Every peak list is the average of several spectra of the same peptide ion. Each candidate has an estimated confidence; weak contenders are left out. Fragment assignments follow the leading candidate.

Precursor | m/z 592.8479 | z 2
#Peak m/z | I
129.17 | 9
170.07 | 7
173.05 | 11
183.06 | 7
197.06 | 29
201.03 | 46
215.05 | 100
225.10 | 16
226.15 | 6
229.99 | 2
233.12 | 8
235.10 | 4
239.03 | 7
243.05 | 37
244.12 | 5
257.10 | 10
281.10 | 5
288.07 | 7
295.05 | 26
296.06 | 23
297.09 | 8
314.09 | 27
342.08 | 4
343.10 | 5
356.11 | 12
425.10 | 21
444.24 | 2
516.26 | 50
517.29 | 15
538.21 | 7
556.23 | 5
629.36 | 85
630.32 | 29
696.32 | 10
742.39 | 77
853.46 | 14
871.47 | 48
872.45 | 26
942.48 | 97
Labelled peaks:
- 516.26: y4
- 629.36: y5
- 742.39: y6
- 871.47: y7
- 942.48: y8
- 243.05: b2
- 314.09: b3
- 556.23: b5
- 257.10: y2-NH3
- 853.46: y7-H2O
- 225.10: b2-H2O
- 425.10: b4-H2O
- 538.21: b5-H2O
- 215.05: a2
- 517.29: y4+i
- 630.32: y5+i
- 872.45: y7+i
Likeliest peptide: ELAELLELVR
Estimated probability: 0.99
Mods: none
Calculated monoisotopic mass: 1183.6812 Da
Backbone bonds with an ion: 5 of 9

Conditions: Species: Zea mays. Fragmentation by HCD. Fragments were measured at unit resolution, so match them within 0.5 m/z.